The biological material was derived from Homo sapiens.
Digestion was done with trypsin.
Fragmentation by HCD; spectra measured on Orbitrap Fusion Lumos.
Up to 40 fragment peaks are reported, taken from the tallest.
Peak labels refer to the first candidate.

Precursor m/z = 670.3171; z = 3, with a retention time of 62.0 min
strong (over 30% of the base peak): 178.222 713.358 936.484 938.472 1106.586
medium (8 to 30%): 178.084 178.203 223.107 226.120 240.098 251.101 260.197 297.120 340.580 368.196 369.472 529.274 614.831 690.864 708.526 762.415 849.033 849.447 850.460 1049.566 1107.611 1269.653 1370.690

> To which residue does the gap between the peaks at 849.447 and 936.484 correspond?
The difference is 87.037, which corresponds to serine (S), residue mass 87.032.

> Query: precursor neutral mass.
The calculation (m/z − 1.00728) × 3 returns 2007.929 Da.

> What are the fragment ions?
260.20,y2 +LK
762.42,y5 +EK(gg)M
849.45,y6 +S
936.48,y7 +S
1049.57,y8 +I
1106.59,y9 +G
1269.65,y10 +Y
1370.69,y11 +T
251.10,b2 +YS
223.11,a2

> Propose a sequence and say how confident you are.
1. YSEQMTYGISSEK(gg)MLK (99%)